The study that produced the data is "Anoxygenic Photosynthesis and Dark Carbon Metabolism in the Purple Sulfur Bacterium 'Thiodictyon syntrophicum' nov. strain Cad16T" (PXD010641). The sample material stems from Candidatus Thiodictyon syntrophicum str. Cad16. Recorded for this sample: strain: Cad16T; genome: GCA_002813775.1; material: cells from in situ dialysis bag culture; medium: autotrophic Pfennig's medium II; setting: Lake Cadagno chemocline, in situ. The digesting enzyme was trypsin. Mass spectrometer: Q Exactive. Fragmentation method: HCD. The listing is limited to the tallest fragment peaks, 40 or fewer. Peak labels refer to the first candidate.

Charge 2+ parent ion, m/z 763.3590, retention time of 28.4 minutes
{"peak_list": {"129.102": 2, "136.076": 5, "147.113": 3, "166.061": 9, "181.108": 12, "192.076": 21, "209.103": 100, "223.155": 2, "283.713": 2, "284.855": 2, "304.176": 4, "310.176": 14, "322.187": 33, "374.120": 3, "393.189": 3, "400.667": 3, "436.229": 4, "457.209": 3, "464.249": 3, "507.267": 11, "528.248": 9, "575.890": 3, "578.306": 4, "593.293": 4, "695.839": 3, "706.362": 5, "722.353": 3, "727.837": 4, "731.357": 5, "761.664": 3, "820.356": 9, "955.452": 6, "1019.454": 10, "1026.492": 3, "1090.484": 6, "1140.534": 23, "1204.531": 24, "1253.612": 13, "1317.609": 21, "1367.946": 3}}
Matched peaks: 129.102 y1-H2O | 136.076 Y immonium | 147.113 y1 | 181.108 a2 | 209.103 b2 | 304.176 b3-H2O | 310.176 y2 | 322.187 b3 | 436.229 b4 | 457.209 y3 | 464.249 y4-CH4SO | 507.267 b5 | 528.248 y4 | 578.306 b6 | 593.293 y5-CH4SO | 695.839 y12-CH4SO²⁺ | 706.362 b7 | 727.837 y12²⁺ | 731.357 precursor-CH4SO²⁺ | 820.356 y6 | 955.452 y8-CH4SO | 1019.454 y8 | 1026.492 y9-CH4SO | 1090.484 y9 | 1140.534 y10-CH4SO | 1204.531 y10 | 1253.612 y11-CH4SO | 1317.609 y11
Candidate peptides:
  AHINAAQYEAM[+15.9949]YK	99%
Modified residues: oxidation on M11
Calculated monoisotopic mass: 1524.7031 Da
Precursor mass error: +0.2 ppm
Taxon: Candidatus Thiodictyon
Measured neutral mass: 1524.703 Da
Residues whose order the peaks leave open: Y8-E9